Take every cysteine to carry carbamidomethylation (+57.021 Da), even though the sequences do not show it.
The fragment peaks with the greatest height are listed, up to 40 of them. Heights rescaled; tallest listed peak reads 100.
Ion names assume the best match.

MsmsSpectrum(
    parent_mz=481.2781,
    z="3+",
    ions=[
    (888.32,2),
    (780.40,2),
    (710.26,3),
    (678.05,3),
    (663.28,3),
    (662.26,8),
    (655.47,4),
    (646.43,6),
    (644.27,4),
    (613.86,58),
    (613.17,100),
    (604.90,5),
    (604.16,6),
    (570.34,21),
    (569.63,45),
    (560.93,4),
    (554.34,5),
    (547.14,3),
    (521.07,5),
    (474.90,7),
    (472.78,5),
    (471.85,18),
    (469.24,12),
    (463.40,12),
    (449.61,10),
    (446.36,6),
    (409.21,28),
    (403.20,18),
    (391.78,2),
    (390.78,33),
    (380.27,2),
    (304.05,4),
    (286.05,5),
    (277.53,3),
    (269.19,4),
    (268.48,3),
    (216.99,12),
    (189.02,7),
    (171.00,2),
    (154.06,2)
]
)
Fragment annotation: 554.34 is y4 | 780.40 is y6 | 390.78 is y6^2 | 569.63 is y9^2 | 613.17 is y10^2 | 678.05 is y11^2 | 216.99 is b2 | 304.05 is b3 | 662.26 is b6 | 888.32 is b8 | 646.43 is b11^2 | 560.93 is y9-18^2 | 403.20 is y10-18^3 | 286.05 is b3-18 | 644.27 is b6-18 | 189.02 is a2 | 409.21 is y3-17 or y10^3 | 663.28 is b6+i
Suggested sequence: SESPK[+4.0251]EPEQLR[+6.0201]K[+4.0251], 99%
Modified residues: a SILAC label on K5, a heavy SILAC label on R11 and a SILAC label on K12
Monoisotopic mass: 1440.8119 Da
Mass error: +0.4 ppm
Matched intensity: 60%
Bonds covered: 6 of 11
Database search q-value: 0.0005
Neutral mass: 1440.812 Da
Order not fixed by the main ion series: P4-E6, P7-E8, Q9-R11

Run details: Organism(s): Homo sapiens. The protease used was trypsin. MS instrument: LTQ Orbitrap Velos. The fragment scans are low resolution (about ±0.5 m/z).